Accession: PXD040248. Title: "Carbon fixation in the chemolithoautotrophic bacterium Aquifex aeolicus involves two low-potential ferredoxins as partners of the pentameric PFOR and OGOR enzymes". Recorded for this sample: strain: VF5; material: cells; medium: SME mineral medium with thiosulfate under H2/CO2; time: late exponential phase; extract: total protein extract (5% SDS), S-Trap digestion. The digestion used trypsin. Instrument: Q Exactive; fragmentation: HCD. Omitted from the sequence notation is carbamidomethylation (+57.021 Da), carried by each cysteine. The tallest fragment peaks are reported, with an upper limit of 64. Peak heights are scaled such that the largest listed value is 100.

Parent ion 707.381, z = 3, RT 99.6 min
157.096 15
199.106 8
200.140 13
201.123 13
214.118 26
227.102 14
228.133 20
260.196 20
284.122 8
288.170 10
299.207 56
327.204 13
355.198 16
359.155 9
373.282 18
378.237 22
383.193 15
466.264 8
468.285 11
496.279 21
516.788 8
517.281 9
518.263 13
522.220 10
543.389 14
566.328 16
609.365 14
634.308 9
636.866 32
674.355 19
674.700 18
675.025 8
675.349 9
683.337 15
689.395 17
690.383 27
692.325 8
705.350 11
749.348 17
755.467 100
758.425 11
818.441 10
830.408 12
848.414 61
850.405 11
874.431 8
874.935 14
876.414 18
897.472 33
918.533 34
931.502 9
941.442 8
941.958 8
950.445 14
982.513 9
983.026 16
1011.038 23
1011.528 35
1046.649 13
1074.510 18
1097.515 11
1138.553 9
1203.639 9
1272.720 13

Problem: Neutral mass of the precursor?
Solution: A neutral mass of 2119.121 Da follows from (m/z − 1.00728) × 3.

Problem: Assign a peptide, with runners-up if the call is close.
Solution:
* VGGIYDKDPEKYPDAVLIK - 99%

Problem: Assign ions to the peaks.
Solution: 157.096 -> b(2); 199.106 -> int(PE-28); 214.118 -> b(3); 227.102 -> int(PE); 228.133 -> int(GGI); 260.196 -> y(2); 284.122 -> int(PDA); 299.207 -> a(4); 327.204 -> b(4); 355.198 -> int(PEK); 359.155 -> int(DKD); 373.282 -> y(3); 378.237 -> y(7)^2+; 383.193 -> int(PDAV); 496.279 -> int(PDAVL); 518.263 -> int(PEKY); 522.220 -> int(YDKD); 543.389 -> y(5); 609.365 -> int(PDAVLI); 636.866 -> y(11)^2+; 674.355 -> y(18)^3+; 683.337 -> b(12)^2+; 755.467 -> y(7); 758.425 -> y(13)^2+; 830.408 -> b(8)-18; 848.414 -> b(8); 874.431 -> b(16)^2+; 874.935 -> b(16)^2+ M+1; 897.472 -> y(15)^2+; 918.533 -> y(8); 982.513 -> y(17)^2+; 1011.038 -> y(18)^2+; 1074.510 -> b(10); 1272.720 -> y(11)